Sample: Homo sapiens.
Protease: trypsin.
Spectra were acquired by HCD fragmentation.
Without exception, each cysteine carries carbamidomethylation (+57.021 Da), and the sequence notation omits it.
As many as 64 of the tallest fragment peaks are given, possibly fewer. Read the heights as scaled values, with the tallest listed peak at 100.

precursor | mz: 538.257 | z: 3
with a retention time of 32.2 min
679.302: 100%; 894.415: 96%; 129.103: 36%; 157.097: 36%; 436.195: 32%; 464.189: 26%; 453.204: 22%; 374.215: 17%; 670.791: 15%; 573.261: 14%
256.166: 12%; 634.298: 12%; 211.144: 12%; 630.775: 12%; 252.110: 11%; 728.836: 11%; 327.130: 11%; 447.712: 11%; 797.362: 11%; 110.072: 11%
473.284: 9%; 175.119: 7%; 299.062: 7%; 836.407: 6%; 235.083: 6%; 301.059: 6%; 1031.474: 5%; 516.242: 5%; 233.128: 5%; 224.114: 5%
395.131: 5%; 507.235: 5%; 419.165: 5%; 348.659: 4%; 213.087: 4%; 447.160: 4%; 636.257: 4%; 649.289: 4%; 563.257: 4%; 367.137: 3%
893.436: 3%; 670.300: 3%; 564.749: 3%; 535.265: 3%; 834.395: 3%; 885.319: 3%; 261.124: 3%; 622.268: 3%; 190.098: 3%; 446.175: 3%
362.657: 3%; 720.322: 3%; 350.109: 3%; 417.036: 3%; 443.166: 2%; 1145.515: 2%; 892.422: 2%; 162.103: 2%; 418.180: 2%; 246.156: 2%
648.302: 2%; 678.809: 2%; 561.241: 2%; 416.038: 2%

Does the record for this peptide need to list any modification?
Yes, namely deamidation on N6.

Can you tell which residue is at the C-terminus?
Arginine [R].

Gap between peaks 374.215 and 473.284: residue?
gap=99.069; residue=valine (V); residue mass=99.068

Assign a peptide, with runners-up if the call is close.
GVVPDN(+0.98)HPYCVGAAR (prob. 0.99)

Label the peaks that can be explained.
110.07 immonium H, 129.10 a2, 157.10 b2, 175.12 y1, 213.09 internal PD, 233.13 internal PY-28, 246.16 y2, 256.17 b3, 261.12 internal PY, 374.22 y4, 453.20 y12^3, 473.28 y5, 507.24 y9-17^2, 564.75 y10-17^2, 573.26 y10^2, 622.27 y11-17^2, 630.78 y11^2, 670.30 y12-18^2, 670.79 y12-17^2, 679.30 y12^2, 728.84 y13^2, 893.44 y8, 1145.52 y10